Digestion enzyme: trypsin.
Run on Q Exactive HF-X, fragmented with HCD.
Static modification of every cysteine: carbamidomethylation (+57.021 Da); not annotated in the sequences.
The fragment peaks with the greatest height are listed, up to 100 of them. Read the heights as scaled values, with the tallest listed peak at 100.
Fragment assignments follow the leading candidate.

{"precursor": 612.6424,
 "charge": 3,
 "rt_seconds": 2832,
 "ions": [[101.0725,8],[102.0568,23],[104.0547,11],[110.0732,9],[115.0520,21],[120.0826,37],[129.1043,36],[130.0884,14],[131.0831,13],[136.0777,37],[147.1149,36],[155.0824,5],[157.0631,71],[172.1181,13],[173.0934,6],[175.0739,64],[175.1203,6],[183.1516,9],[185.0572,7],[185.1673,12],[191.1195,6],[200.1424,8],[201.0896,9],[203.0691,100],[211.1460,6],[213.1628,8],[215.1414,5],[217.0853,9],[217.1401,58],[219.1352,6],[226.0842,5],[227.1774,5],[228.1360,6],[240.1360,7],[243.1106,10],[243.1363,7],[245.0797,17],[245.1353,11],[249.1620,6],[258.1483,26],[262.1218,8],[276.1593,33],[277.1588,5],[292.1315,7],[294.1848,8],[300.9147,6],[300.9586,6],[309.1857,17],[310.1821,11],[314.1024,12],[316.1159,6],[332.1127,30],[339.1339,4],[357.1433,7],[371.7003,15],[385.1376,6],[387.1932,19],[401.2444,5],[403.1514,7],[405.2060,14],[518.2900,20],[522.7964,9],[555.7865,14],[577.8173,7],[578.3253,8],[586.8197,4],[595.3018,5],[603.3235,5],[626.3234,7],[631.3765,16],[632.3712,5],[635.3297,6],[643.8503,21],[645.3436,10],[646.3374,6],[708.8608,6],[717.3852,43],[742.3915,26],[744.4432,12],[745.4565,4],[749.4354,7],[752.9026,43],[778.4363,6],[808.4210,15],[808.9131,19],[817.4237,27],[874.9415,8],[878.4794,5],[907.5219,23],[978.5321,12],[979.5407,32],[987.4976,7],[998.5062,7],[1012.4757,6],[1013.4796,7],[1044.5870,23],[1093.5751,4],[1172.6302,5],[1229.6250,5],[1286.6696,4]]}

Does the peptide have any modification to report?
No modifications to list.

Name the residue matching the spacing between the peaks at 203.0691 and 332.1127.
The gap comes to 129.0436. The residue that fits is glutamate (E), residue mass 129.0426.

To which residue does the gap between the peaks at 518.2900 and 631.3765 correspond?
With a residue mass of 113.0841, leucine or isoleucine (L/I) matches the gap of 113.0865.

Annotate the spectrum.
147.1149 = y1 +K, 276.1593 = y2 +E, 405.2060 = y3 +E, 518.2900 = y4 +L, 631.3765 = y5 +L, 907.5219 = y7 +YL, 1044.5870 = y8 +H, 522.7964 = y8^2, 643.8503 = y10^2 +NQ, 717.3852 = y11^2 +F, 752.9026 = y12^2 +A, 817.4237 = y13^2 +E, 874.9415 = y14^2 +D, 203.0691 = b2 +SD, 332.1127 = b3 +E, 403.1514 = b4 +A, 129.1043 = y1-H2O, 130.0884 = y1-NH3, 258.1483 = y2-H2O, 387.1932 = y3-H2O, 577.8173 = y9-H2O^2, 635.3297 = y10-NH3^2, 808.4210 = y13-H2O^2, 808.9131 = y13-NH3^2, 185.0572 = b2-H2O, 314.1024 = b3-H2O, 385.1376 = b4-H2O, 175.0739 = a2, 173.0934 = EA-CO internal, 201.0896 = EA internal, 215.1414 = LE-CO internal, 217.0853 = DE-CO internal, 227.1774 = LL internal, 243.1106 = NQ internal, 243.1363 = LE internal, 245.0797 = DE internal, 249.1620 = YL-CO internal, 262.1218 = FN internal, 277.1588 = YL internal, 316.1159 = DEA internal, 101.0725 = Imm-Q, 102.0568 = Imm-E, 110.0732 = Imm-H, 120.0826 = Imm-F, 136.0777 = Imm-Y

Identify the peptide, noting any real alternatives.
SDEAFNQHYLLLEEK
Posterior probability: 0.99
Lower-ranked matches: none close

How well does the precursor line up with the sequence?
The m/z calculates to 612.6319, so the error is +17.2 ppm.

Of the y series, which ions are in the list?
y1, y2, y3, y4, y5, y7, y8, y10, y11, y12, y13 and y14.

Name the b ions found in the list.
b2, b3 and b4.